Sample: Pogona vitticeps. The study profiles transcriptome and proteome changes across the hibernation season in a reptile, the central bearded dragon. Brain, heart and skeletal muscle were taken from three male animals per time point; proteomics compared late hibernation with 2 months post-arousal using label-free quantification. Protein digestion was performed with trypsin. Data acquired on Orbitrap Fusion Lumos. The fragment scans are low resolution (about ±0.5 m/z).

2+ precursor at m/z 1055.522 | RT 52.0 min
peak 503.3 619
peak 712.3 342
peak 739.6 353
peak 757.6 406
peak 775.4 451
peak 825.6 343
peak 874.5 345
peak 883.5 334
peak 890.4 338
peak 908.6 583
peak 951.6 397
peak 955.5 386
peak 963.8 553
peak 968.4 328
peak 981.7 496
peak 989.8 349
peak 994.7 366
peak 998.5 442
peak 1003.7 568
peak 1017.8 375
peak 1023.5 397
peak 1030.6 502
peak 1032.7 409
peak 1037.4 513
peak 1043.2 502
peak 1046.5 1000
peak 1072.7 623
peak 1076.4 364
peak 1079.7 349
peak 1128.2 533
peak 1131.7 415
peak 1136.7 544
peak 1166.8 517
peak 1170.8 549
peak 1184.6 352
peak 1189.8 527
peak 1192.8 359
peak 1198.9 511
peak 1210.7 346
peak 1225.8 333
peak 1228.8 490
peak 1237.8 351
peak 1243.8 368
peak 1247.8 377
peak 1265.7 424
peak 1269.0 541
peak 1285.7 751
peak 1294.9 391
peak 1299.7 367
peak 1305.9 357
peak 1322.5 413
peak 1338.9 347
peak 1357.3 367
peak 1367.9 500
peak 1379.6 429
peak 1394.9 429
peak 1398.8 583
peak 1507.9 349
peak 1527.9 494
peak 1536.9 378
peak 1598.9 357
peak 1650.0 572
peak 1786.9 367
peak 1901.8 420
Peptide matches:
1) HADGMAELGEQVDNLQRVK, 0.90
Mods: none | Molecular formula: C87H144N28O31S | Explained intensity: 21% | Species: Pogona vitticeps | Order not fixed by the main ion series: H1-A2, G4-M5, E10-D13, N14-K19
Peak annotations:
- 1046.5: parent-H2O++
- 1285.7: y11+
- 1398.8: y12+
- 1527.9: y13+
- 1228.8: y10+
- 1901.8: y17+
- 757.6: y6+
- 951.6: y17++
- 1786.9: y16+
- 1598.9: y14+
- 739.6: y6-H2O+
- 712.3: b7+